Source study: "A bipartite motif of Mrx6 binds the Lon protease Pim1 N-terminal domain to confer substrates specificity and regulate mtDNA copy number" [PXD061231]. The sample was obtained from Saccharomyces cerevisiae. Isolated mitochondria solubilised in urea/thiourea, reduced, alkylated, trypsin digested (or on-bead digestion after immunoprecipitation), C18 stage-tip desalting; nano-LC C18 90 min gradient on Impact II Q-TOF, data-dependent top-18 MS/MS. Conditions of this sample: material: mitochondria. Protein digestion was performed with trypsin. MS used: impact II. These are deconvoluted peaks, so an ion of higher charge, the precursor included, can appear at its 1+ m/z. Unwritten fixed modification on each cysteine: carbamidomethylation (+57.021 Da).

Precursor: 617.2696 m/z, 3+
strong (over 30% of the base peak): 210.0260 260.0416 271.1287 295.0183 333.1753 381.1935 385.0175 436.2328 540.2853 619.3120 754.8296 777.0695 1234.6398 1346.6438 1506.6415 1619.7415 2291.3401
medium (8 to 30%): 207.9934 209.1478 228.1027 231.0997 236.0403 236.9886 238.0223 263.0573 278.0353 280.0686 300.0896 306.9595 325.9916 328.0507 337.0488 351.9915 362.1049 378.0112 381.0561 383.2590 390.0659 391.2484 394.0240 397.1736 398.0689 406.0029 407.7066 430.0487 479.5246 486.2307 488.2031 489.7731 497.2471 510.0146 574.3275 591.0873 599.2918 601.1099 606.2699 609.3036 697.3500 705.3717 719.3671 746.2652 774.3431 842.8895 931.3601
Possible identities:
1. DDLCDIFHVEEENSK | probable, 90%
Chemical formula: C77H116N20O31S | Bonds covered: 5 of 14 | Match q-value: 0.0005 | Protein: Exocyst complex component EXO84 (EXO84, P38261) | Location: 445-459 | Organism: Saccharomyces cerevisiae | Measured neutral mass: 1848.787 Da | Order taken from the database: D5-F7, H8-E10, E11-K15
Annotation:
y5	606.27
y8²⁺ +HVE	486.23
y11 +DIF	1346.64
y12 +C	1506.64
y13 +L	1619.74